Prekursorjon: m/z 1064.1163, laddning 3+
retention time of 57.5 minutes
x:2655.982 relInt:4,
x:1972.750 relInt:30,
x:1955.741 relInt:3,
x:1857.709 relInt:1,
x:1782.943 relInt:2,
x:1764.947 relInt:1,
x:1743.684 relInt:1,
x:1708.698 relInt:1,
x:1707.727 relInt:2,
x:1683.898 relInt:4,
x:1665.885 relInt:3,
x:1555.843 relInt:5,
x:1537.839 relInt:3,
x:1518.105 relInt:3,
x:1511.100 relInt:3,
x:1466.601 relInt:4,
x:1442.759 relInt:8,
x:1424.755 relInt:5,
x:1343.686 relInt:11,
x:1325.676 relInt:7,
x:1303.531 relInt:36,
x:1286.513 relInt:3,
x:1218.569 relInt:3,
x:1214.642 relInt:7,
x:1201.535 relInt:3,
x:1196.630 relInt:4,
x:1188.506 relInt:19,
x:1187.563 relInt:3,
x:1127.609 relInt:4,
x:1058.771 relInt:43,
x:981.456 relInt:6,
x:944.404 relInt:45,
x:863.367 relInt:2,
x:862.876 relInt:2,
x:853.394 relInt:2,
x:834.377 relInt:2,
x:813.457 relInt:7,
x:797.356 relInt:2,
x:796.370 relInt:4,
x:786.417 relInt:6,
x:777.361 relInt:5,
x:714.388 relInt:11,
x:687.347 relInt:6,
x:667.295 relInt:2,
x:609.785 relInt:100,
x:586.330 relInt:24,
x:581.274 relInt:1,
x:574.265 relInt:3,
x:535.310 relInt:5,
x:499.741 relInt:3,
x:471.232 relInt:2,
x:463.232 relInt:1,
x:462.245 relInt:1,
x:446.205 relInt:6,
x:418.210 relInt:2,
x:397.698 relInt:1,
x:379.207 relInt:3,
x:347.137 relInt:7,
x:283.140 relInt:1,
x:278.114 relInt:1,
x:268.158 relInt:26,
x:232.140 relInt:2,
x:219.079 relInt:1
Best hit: R[Methyl]GAYGGGYGGYDDYGGYNDGYGFGSDRFGR
Certainty: 0.85
Not ruled out: another sequence or form (0.15)
PTMs: methylation on R1; Formula: C141H184N40O47; Mass error: +1.0 ppm; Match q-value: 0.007; Protein match: Heterogeneous nuclear ribonucleoprotein H2 (Hnrnph2, P70333); Position in protein: 233-262; Protein's organism: Mus musculus; Measured neutral mass: 3189.327 Da; Stretches of unproven order: R1-Y4, G5-Y8, G10-D12, G15-N18, G24-D26, G29-R30
Peaks accounted for:
y_2: 232.140
y_4^2+: 268.158
YN internal: 278.114
y_3: 379.207
y_7^2+: 397.698
b_4: 462.245
y_8^2+: 471.232
y_9^2+: 499.741
y_4: 535.310
y_10^2+: 581.274
y_11^2+: 609.785
y_12^2+: 667.295
y_7-17: 777.361
b_8: 796.370
b_9: 853.394
y_16^2+: 862.876
y_17^2+: 944.404
y_9-17: 981.456
b_12: 1188.506
y_11-17: 1201.535
y_11: 1218.569
b_13-17: 1286.513
b_13: 1303.531
b_14: 1466.601
b_19-17: 1955.741

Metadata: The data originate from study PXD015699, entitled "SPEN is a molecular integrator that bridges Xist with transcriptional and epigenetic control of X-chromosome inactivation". organism=Mus musculus. Sample details: material: nuclear extract; extract: GFP-trap immunoprecipitate. Cleavage enzyme: trypsin. Which instrument and fragmentation? Q Exactive HF-X and HCD.